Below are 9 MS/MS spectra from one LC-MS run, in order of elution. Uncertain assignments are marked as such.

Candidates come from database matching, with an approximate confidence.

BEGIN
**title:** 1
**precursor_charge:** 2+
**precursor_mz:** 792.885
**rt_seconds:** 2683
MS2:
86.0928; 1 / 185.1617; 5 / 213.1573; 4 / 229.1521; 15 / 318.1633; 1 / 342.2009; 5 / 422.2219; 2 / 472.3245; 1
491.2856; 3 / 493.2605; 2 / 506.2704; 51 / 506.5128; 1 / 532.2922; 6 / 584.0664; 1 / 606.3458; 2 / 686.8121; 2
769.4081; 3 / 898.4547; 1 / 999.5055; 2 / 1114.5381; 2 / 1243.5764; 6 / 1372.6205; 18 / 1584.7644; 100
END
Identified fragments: a2 = 185.1617 | b2 = 213.1573 | b3 = 342.2009 | y4 = 422.2219 | y5 = 493.2605 | y6 = 606.3458 | y12^2 = 686.8121 | y7 = 769.4081 | y8 = 898.4547 | y9 = 999.5055 | y10 = 1114.5381 | y11 = 1243.5764 | y12 = 1372.6205 | p = 1584.7644
ID: IVEEDTEYLATSSK
Reliability: confident
Backbone bonds with an ion: 9 of 13 | Taxon: Cuniculiplasma divulgatum

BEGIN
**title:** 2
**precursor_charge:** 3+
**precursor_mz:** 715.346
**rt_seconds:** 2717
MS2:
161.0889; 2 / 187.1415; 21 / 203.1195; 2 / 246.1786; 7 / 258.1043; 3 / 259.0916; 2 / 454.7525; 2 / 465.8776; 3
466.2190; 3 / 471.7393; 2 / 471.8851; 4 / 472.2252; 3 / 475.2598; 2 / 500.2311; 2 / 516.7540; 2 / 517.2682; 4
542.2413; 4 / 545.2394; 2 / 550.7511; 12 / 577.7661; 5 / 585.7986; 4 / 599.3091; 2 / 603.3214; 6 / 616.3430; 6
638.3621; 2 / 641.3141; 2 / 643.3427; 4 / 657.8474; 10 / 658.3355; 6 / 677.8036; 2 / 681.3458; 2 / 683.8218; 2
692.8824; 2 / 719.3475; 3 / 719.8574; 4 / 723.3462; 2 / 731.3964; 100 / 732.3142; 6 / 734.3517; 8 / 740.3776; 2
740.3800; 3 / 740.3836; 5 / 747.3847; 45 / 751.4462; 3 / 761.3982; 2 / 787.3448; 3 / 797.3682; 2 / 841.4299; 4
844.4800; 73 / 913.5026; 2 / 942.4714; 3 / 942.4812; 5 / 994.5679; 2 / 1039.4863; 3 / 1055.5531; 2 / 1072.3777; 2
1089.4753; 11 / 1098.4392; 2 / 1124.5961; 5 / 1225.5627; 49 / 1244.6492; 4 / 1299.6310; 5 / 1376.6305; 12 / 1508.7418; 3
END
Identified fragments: y8^2 = 471.7393 | y4 = 475.2598 | b9^2 = 545.2394 | y10^2 = 585.7986 | y5 = 603.3214 | y11-H2O^2 = 641.3141 | y6-NH3 = 723.3462 | b6 = 732.3142 | y6 = 740.3800 | y7 = 841.4299 | y8 = 942.4714 | y9 = 1055.5531 | b9 = 1089.4753 | y11 = 1299.6310
ID: TRDEETIEDITTHQSVNR
Reliability: probable
Backbone bonds with an ion: 9 of 17 | Taxon: Cuniculiplasma divulgatum

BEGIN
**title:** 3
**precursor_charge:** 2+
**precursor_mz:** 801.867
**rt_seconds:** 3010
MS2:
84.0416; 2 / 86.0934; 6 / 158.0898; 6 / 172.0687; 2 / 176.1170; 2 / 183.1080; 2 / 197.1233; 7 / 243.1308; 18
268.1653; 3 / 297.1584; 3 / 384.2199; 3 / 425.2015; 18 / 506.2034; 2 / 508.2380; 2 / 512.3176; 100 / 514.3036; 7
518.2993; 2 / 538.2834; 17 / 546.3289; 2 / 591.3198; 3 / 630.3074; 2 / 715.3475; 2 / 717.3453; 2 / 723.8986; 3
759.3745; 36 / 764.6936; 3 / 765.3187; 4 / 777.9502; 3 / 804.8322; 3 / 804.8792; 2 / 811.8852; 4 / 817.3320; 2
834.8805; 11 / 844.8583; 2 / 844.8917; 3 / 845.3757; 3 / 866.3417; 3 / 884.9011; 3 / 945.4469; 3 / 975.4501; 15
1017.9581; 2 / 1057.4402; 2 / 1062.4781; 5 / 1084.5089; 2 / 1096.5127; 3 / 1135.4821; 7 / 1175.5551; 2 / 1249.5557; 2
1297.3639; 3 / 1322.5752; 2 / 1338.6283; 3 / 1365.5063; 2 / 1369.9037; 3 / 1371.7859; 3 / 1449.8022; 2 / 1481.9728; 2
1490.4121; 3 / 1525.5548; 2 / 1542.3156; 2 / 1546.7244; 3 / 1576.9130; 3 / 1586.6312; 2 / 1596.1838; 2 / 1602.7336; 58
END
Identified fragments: y1-NH3 = 158.0898 | y6 = 717.3453 | y8 = 975.4501 | y9 = 1062.4781 | y10 = 1175.5551 | y11 = 1338.6283 | p = 1602.7336
ID: YTYISEEAENDIR
Reliability: probable
Backbone bonds with an ion: 5 of 12 | Taxon: Cuniculiplasma divulgatum

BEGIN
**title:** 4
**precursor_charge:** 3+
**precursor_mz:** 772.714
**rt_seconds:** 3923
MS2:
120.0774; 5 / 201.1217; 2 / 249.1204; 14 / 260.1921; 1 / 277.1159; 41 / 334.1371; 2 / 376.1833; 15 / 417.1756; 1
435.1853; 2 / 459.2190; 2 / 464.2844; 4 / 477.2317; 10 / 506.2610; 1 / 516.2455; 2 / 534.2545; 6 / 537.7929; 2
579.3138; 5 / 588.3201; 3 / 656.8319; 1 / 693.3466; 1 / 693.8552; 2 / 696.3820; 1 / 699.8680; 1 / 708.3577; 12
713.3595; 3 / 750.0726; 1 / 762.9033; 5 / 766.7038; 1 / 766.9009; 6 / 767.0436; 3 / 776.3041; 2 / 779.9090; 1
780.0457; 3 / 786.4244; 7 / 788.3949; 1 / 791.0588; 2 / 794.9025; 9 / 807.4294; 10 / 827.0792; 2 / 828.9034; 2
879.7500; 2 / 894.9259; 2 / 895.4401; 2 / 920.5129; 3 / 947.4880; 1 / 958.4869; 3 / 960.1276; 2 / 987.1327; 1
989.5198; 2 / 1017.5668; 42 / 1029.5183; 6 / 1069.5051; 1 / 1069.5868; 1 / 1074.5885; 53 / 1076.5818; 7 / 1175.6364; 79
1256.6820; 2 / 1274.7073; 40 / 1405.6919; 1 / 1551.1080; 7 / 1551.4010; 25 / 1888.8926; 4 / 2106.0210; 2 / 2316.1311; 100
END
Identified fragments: y9-H2O^2 = 506.2610 | y6 = 696.3820 | p-H2O^3 = 766.7038 | p-NH3^3 = 767.0436 | y16^2 = 828.9034 | y8 = 958.4869 | y9 = 1029.5183 | y18 = 1888.8926 | p = 2316.1311
ID: VISQTMGSDPSAIAFDAIEHAR
Reliability: possible

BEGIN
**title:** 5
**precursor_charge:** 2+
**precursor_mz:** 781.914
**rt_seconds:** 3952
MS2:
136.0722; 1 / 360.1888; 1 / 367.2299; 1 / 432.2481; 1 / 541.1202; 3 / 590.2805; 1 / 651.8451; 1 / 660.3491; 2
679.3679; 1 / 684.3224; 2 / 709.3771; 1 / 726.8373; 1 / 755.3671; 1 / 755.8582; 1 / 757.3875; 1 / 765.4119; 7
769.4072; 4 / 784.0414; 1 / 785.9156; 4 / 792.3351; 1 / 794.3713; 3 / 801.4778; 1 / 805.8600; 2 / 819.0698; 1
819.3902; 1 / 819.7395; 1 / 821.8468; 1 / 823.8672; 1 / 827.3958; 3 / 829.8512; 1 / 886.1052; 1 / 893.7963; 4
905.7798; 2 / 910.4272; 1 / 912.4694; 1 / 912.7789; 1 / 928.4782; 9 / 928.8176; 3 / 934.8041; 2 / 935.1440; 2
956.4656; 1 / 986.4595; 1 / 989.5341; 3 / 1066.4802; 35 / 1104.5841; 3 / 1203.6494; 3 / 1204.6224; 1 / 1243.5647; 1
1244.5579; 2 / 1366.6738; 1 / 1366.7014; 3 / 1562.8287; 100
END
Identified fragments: b3 = 360.1888 | y7 = 801.4778 | y9 = 989.5341 | y10 = 1104.5841 | y11 = 1203.6494 | y12 = 1366.7014 | p = 1562.8287
ID: VPYVDGMVVLDTVR
Reliability: probable
Backbone bonds with an ion: 5 of 13

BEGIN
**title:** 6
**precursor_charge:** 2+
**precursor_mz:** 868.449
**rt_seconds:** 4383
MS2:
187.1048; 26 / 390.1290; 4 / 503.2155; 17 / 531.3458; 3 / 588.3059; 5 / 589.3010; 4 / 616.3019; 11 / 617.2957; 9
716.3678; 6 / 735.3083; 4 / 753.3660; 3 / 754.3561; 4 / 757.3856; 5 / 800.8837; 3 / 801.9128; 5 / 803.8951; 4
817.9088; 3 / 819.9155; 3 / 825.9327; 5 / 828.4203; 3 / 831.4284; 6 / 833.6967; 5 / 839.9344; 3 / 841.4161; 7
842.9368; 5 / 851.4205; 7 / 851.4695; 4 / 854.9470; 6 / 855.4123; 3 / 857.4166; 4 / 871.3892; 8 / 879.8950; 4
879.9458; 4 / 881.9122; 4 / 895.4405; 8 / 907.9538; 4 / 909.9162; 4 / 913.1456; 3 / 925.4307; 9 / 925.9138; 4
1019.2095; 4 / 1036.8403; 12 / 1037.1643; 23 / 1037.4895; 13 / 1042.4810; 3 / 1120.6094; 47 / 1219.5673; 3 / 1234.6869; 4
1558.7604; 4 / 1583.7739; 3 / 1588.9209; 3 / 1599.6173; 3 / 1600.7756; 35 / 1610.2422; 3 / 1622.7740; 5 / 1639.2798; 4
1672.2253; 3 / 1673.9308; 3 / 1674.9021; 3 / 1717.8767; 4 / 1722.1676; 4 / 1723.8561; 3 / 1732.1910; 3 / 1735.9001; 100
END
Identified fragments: b3 = 390.1290 | b4 = 503.2155 | a5 = 588.3059 | b5 = 616.3019 | y9 = 1120.6094 | p = 1735.9001
ID: MEELIPYDPQFIIK
Reliability: possible

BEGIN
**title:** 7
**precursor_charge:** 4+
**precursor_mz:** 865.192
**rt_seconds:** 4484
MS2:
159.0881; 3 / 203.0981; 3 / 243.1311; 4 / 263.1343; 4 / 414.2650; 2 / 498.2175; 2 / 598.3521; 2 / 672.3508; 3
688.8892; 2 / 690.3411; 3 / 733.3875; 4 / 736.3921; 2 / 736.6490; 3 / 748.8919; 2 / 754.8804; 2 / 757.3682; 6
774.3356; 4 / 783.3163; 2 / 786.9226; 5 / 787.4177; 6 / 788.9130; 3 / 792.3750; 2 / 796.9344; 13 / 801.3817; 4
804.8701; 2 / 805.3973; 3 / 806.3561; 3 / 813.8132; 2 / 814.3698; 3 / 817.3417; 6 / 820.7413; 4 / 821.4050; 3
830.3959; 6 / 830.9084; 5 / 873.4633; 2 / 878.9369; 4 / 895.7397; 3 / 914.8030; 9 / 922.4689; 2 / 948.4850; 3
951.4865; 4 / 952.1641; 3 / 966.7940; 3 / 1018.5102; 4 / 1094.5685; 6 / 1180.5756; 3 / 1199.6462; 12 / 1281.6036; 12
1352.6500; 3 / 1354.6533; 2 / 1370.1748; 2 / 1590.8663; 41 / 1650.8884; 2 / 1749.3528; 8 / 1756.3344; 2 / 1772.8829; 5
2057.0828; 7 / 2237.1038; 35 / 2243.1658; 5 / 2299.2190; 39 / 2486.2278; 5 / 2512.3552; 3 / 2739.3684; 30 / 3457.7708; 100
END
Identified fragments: b2 = 243.1311 | b8 = 873.4633 | y26^3 = 951.4865 | y25^2 = 1370.1748 | y22 = 2486.2278 | y25 = 2739.3684
ID: LEISYLPGVEDPEATTLHHNLGILGYYSIDK
Reliability: possible

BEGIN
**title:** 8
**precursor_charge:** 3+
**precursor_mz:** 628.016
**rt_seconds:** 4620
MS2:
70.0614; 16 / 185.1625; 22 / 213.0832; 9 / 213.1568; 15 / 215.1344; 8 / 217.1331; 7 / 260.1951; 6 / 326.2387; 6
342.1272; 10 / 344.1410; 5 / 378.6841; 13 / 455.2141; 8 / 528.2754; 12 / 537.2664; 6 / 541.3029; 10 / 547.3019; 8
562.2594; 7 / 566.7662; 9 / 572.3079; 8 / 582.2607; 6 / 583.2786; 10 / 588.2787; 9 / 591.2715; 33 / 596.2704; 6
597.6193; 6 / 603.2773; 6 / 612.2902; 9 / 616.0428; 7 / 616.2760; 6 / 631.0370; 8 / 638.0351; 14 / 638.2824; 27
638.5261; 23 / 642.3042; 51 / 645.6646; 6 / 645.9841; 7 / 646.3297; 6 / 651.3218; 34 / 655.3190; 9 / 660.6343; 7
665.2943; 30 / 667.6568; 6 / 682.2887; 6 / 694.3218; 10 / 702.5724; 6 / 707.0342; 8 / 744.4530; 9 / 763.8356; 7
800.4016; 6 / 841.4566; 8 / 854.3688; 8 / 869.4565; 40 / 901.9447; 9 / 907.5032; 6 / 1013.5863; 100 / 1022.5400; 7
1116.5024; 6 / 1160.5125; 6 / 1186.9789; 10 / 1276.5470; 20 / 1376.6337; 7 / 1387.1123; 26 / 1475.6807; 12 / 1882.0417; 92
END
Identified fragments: y2 = 260.1951 | PDE internal = 342.1272 | DEV internal = 344.1410 | b6^2 = 378.6841 | LPDE internal = 455.2141 | b4 = 528.2754 | b5-NH3 = 642.3042 | b11-H2O^2 = 646.3297 | b11^2 = 655.3190 | a7 = 841.4566 | b7 = 869.4565 | y9 = 1013.5863
ID: LREEMPLPDEVLSLIK
Reliability: probable
Backbone bonds with an ion: 5 of 15

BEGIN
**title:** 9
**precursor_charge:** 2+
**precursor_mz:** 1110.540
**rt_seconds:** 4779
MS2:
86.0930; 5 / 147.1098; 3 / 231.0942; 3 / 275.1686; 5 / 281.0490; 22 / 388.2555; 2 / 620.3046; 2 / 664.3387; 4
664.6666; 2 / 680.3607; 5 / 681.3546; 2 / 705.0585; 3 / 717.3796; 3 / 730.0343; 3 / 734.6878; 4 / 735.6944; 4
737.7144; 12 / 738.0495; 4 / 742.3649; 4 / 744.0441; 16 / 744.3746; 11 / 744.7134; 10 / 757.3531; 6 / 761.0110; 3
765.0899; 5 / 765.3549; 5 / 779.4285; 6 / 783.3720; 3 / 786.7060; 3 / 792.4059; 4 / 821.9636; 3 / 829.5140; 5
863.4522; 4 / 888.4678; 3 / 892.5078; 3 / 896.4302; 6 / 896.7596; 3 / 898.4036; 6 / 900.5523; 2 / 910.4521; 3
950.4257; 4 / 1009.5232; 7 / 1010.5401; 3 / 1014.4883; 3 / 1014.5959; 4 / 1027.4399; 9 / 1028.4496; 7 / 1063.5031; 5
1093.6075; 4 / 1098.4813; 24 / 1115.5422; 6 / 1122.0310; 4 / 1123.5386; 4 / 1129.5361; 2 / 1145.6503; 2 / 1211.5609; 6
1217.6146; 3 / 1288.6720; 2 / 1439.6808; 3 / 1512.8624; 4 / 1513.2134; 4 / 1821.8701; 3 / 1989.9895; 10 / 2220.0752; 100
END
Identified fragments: b2 = 231.0942 | y5 = 620.3046 | y6-H2O = 765.3549 | y6 = 783.3720 | y7 = 898.4036 | b9 = 910.4521 | b10 = 1009.5232 | y8 = 1027.4399 | y8 iso1 = 1028.4496 | y9 = 1098.4813 | y10 = 1211.5609 | y12 = 1439.6808 | y18 = 1989.9895 | p = 2220.0752
ID: ETPGPVSIEVIAEDYDNMLK
Reliability: probable
Backbone bonds with an ion: 9 of 19

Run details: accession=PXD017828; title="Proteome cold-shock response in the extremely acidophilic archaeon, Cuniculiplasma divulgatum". Derived from Cuniculiplasma divulgatum. The study asks how the acidophilic archaeon Cuniculiplasma divulgatum responds to a short cold shock. Triplicate exponential cultures grown at 37 °C were split; one half was placed at 0 °C for 3 h while the other half stayed at 37 °C, and intracellular proteomes were compared by label-free quantification. Sample details: strain: S5 (JCM 30642T); material: cells; medium: modified DSMZ medium 88. The peptides come from proteins digested with trypsin.